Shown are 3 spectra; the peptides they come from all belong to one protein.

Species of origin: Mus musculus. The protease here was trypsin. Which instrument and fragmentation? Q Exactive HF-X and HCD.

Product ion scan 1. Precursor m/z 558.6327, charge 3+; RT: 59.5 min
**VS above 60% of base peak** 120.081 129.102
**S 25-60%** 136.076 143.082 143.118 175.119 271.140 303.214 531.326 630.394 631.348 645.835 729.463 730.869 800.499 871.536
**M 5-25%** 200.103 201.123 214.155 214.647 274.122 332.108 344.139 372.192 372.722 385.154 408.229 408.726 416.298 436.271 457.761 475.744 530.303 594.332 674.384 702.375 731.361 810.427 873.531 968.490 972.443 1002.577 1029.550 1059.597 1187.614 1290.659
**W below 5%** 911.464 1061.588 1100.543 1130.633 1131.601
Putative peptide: AAQLCGAGMAAVVDKIR
Confidence: high
Peak identities: 871.54 [y8], 800.50 [y7], 630.39 [y5], 271.14 [b3], 143.08 [b2], 175.12 [y1], 729.46 [y6], 645.84 [y13++], 531.33 [y4], 416.30 [y3], 530.30 [y10++], 200.10 [int(AQ)], 594.33 [y12++], 1059.60 [y10], 702.38 [y14++], 274.12 [int(LCG)], 436.27 [y8++], 1002.58 [y9], 1290.66 [y13], 1130.63 [y11]

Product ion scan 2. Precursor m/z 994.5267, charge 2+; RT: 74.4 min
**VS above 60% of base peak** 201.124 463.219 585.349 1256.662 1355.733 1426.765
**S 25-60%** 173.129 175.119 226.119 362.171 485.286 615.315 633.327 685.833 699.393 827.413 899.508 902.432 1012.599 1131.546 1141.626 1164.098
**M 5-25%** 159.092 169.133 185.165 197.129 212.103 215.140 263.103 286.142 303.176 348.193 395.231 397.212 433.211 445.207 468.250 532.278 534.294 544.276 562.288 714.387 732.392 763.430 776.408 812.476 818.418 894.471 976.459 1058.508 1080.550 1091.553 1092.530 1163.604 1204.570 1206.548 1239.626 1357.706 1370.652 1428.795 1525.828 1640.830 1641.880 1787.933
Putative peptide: TVFDVAVDELSLNPGKQR
Confidence: high
Peak identities: 1256.66 [y11], 1426.77 [y13], 585.35 [y5], 201.12 [b2], 1355.73 [y12], 463.22 [b4], 899.51 [y8], 173.13 [a2], 175.12 [y1], 699.39 [y6], 1141.63 [y10], 1012.60 [y9], 633.33 [b6], 615.32 [b6-H2O], 362.17 [int(VFD)], 562.29 [b5], 544.28 [b5-H2O], 812.48 [y7], 894.47 [y16++], 445.21 [b4-H2O], 303.18 [y2], 714.39 [b7-H2O], 212.10 [int(NP)], 263.10 [int(FD)], 1239.63 [y11-NH3], 976.46 [b9], 1525.83 [y14], 534.29 [a5], 286.14 [int(DVA)], 763.43 [y14++], 732.39 [b7], 433.21 [int(FDVA)], 1787.93 [y16], 348.19 [b3]

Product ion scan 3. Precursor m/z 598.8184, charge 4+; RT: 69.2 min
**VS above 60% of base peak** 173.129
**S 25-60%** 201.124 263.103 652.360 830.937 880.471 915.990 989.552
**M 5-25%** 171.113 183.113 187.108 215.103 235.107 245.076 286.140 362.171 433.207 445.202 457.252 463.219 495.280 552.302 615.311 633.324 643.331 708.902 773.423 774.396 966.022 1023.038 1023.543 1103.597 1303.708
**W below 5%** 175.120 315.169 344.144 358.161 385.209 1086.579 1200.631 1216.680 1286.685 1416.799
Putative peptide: TVFDVAVDELSLNPGKQRFEK
Confidence: high
Peak identities: 173.13 [a2], 830.94 [y14++], 989.55 [y8], 201.12 [b2], 915.99 [y16++], 652.36 [y11++], 263.10 [int(FD)], 880.47 [y15++], 362.17 [int(VFD)], 708.90 [y12++], 773.42 [y13++], 495.28 [y8++], 1103.60 [y9], 245.08 [int(DE)], 286.14 [int(DVA)], 235.11 [int(FD-CO)], 552.30 [y9++], 433.21 [int(FDVA)], 1023.54 [y18++ M+1], 215.10 [int(DV)], 187.11 [int(DV-CO)], 171.11 [int(VA)], 615.31 [b6-H2O], 633.32 [b6], 463.22 [b4], 1023.04 [y18++], 183.11 [b2-H2O], 1303.71 [y11], 358.16 [int(DEL)], 1216.68 [y10], 344.14 [int(VDE)], 315.17 [int(SLN)], 385.21 [int(DVAV)], 1086.58 [y9-NH3], 1286.69 [y11-NH3], 1416.80 [y12]

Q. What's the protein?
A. Hexokinase-2 (Hk2, O08528).

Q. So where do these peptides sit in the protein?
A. TVFDVAVDELSLNPGKQR (723-740), TVFDVAVDELSLNPGKQRFEK (723-743), AAQLCGAGMAAVVDKIR (830-846).

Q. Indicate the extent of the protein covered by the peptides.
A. Sequence coverage: 38/917 residues, 4%.